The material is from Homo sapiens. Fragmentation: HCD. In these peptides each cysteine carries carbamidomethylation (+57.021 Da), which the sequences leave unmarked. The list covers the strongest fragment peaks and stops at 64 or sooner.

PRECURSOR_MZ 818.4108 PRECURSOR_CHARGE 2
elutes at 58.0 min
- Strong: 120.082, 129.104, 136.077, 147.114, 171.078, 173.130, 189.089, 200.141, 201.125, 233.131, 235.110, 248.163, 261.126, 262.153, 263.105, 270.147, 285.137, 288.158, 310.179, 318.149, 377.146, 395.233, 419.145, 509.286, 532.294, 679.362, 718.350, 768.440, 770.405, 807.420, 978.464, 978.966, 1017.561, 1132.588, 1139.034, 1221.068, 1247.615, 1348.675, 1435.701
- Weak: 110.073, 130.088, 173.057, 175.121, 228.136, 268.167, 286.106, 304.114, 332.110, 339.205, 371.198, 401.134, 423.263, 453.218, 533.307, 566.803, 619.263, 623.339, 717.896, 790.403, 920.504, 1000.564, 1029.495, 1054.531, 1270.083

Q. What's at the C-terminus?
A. K, that is, lysine.

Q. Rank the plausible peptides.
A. SLSTDDPLQFHFTK
Confidence: 99%

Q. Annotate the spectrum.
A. 110.073 [Imm-H], 120.082 [Imm-F], 129.104 [y1-H2O], 130.088 [y1-NH3], 147.114 [y1], 171.078 [int(ST-H2O)], 173.130 [a2], 189.089 [int(ST)], 201.125 [b2], 248.163 [y2], 270.147 [b3-H2O], 285.137 [int(FH)], 286.106 [int(STD-H2O)], 288.158 [b3], 304.114 [int(STD)], 332.110 [int(TDD)], 339.205 [int(PLQ)], 371.198 [b4-H2O], 395.233 [y3], 419.145 [int(STDD)], 509.286 [y8²⁺], 532.294 [y4], 566.803 [y9²⁺], 619.263 [b6], 623.339 [int(PLQFH)], 679.362 [y5], 718.350 [y12²⁺], 770.405 [int(PLQFHF)], 790.403 [y6-NH3], 807.420 [y6], 920.504 [y7], 1017.561 [y8], 1132.588 [y9], 1247.615 [y10], 1348.675 [y11], 1435.701 [y12]

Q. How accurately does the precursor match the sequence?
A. Using the theoretical m/z of 818.4043, one obtains an error of +7.9 ppm.

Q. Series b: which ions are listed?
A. b2, b3 and b6.